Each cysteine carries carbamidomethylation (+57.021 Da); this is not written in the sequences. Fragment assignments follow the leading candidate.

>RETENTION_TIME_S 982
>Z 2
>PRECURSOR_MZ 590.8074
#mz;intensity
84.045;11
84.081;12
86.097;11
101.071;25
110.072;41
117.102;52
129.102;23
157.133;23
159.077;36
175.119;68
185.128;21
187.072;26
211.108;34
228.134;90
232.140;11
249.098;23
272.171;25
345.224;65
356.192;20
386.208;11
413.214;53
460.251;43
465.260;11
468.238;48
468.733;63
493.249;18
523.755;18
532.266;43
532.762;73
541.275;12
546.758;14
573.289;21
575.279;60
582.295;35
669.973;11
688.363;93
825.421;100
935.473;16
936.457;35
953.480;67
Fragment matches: y1 +R at 175.119, y3 +AV at 345.224, y4 +D at 460.251, y5 +D at 575.279, y6 +L at 688.363, y7 +H at 825.421, y7^2 at 413.214, y8 +Q at 953.480, y9^2 +Q at 541.275, b2 +VQ at 228.134, b3 +Q at 356.192, b4 +H at 493.249, y8-H2O at 935.473, y8-NH3 at 936.457, y8-H2O^2 at 468.238, y8-NH3^2 at 468.733, y9-H2O^2 at 532.266, y9-NH3^2 at 532.762, b2-NH3 at 211.108, a4 at 465.260, precursor-NH3^2 at 582.295, internal DA-CO at 159.077, internal DA at 187.072, imm. Q-NH3 at 84.045, imm. L/I at 86.097, imm. Q at 101.071, imm. H at 110.072
Best candidate: VQQHLDDAVR
Posterior probability: 99%
Modifications: none | Formula: C49H81N17O17 | Precursor error: +0.5 ppm | Intensity explained: 82% | Backbone bonds with an ion: 8 of 9 | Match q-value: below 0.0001 | Protein's organism: Frankia alni | Observed mass: 1179.600 Da | Stretches of unproven order: A8-V9

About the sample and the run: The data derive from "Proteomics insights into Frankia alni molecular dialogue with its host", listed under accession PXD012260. Source species: Frankia alni ACN14a. Protease for the digest: trypsin. Spectra were acquired on Q Exactive.